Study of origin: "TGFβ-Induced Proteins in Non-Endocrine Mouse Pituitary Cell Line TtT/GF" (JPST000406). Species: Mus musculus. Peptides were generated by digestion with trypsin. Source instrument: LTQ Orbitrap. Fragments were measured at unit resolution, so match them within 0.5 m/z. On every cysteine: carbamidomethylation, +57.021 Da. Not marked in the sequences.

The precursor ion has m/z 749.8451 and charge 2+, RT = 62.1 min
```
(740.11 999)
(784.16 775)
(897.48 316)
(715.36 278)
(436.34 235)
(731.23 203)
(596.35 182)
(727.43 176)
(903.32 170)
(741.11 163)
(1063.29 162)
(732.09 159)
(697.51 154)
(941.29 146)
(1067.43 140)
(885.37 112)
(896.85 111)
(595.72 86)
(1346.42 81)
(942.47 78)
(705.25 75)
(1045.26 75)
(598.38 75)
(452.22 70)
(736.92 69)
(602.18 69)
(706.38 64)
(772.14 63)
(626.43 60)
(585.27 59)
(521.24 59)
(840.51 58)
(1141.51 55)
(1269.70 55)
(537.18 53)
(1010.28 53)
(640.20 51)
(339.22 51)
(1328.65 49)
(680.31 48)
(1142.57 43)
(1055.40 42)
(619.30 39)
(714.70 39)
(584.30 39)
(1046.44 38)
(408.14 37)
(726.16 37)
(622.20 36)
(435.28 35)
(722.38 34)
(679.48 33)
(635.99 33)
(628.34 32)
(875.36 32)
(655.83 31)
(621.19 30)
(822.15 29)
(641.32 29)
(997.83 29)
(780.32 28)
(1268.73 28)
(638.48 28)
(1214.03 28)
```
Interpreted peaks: y(3) at 339.22; y(4) at 436.34; y(5) at 596.35; y(6) at 727.43; y(7) at 784.16; y(8) at 897.48; y(10) at 1067.43; y(11)^2+ at 598.38; y(12)^2+ at 655.83; b(6) at 602.18; b(7) at 715.36; b(9) at 903.32; b(10) at 1063.29; b(13) at 1346.42; b(6)-18 at 584.30; b(6)-17 at 585.27; b(9)-18 at 885.37; b(10)-18 at 1045.26; b(13)-18 at 1328.65; a(9) at 875.36
ID: GMDQGLLGMCPGEK(+6.02)
Match confidence: almost certain
Modifications: a heavy SILAC label on K14
Formula: C54[13C]6H101N17O21S3
Cleavages seen: 10 of 13
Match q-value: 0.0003
From protein: Peptidyl-prolyl cis-trans isomerase FKBP10 (Fkbp10, Q61576)
Residues: 212-225
Measured neutral mass: 1497.676 Da
Order not shown by the fragments: G1-M2, G5-L6, G12-E13